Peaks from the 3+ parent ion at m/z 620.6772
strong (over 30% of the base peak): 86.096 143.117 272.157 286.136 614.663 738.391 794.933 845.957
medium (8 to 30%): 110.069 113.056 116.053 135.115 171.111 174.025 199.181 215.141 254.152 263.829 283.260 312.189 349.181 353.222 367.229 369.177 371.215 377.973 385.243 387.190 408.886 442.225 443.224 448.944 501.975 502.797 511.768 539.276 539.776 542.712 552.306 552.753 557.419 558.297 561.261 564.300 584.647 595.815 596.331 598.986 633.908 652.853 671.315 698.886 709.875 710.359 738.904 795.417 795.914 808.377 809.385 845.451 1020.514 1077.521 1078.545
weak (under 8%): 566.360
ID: GLTLGDLIGVLHDFFSR
ID confidence: 99%
Share of listed intensity explained: 51%; Bond coverage: 10 of 16; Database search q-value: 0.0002; From protein: phenylalanine--tRNA ligase (L484_027440, W9RY38); Neutral mass: 1859.010 Da
Fragment ions: 86.10 imm(L/I), 110.07 imm(H), 143.12 a_2, 171.11 b_2, 254.15 b_3-H2O, 272.16 b_3, 367.23 b_4-H2O, 385.24 b_4, 387.19 TLGD internal, 539.28 y_9++, 595.82 y_10++, 614.66 parent-H2O+++, 652.85 b_13++, 671.32 y_5, 709.88 y_12++, 738.39 y_13++, 794.93 y_14++, 808.38 y_6, 845.45 y_15++, 1020.51 y_8

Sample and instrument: The sample was obtained from Morus alba. Experimental condition: material: suspension culture cells; extract: total protein, phenol extraction, tryptic digest; time: 24 h. Protease used: trypsin. Setup: 6550 iFunnel Q-TOF LC/MS, CID.